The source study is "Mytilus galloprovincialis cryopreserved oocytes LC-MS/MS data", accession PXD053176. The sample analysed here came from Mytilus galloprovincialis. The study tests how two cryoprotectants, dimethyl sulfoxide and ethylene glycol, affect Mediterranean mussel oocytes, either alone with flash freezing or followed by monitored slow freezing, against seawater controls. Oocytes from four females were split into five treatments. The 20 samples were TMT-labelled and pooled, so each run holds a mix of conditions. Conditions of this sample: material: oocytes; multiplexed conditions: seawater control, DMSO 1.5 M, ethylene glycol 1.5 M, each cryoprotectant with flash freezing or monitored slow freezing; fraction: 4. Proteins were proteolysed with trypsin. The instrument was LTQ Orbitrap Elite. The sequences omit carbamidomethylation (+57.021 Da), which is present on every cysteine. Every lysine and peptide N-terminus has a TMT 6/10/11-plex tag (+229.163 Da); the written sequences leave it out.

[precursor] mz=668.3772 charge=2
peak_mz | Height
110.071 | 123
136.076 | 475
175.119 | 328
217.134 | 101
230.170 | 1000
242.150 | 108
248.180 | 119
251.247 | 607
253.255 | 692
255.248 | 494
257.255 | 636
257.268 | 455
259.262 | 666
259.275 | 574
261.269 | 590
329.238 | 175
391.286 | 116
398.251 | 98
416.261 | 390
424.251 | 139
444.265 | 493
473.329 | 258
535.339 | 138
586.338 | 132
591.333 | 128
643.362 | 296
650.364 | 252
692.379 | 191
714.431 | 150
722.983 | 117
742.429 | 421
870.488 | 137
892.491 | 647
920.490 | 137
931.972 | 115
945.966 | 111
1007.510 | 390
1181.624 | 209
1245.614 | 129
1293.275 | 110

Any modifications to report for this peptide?
Yes, as follows: deamidation on N2.

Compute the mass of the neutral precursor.
It is 1334.740 Da, since (m/z − 1.00728) × 2 gives that value.

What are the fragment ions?
230.170 is whole tag, 892.491 is y7, 444.265 is b2, 416.261 is y3, 1007.510 is y8, 175.119 is y1, 692.379 is b4, 329.238 is b1, 920.490 is b6, 591.333 is b3, 398.251 is y3-18

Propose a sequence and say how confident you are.
VN(+0.98)FTIDQIR
P(correct): 0.99

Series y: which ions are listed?
y1, y3, y7 and y8.

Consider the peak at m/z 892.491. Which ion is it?
The signal at m/z 892.491 corresponds to y7, namely the last 7 residues (FTIDQIR), charge 1+.